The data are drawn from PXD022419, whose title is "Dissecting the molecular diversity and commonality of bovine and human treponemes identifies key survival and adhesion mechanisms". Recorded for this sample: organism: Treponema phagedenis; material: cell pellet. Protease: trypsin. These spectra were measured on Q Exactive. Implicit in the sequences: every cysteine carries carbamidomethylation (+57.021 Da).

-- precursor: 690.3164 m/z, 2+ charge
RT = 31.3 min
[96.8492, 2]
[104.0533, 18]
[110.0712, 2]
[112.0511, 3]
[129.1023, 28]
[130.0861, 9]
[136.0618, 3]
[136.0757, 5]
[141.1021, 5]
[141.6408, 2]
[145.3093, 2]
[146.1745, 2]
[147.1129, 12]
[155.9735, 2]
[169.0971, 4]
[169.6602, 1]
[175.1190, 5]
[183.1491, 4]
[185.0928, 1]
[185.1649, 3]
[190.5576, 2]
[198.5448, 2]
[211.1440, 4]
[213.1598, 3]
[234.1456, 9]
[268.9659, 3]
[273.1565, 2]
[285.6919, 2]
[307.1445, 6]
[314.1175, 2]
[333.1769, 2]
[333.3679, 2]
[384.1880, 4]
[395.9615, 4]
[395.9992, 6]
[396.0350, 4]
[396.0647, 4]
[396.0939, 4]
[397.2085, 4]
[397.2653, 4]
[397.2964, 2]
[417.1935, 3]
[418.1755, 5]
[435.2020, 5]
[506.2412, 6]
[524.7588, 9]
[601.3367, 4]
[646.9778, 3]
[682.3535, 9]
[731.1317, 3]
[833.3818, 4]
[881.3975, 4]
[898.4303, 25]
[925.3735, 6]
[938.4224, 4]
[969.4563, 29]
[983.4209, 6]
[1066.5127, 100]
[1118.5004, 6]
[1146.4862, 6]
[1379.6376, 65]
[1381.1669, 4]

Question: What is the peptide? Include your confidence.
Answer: [-17.0265]-QAMPATDREYSK (0.99)

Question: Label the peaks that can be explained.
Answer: 104.0533: M immonium, 129.1023: y1-H2O, 130.0861: y1-NH3, 136.0757: Y immonium, 141.1021: internal PA-CO, 147.1129: y1, 169.0971: internal PA, 234.1456: y2, 314.1175: b3, 397.2085: y3, 524.7588: y9-H2O 2+, 682.3535: y5, 881.3975: y7-NH3, 898.4303: y7, 969.4563: y8, 983.4209: b9, 1066.5127: y9, 1118.5004: a10, 1146.4862: b10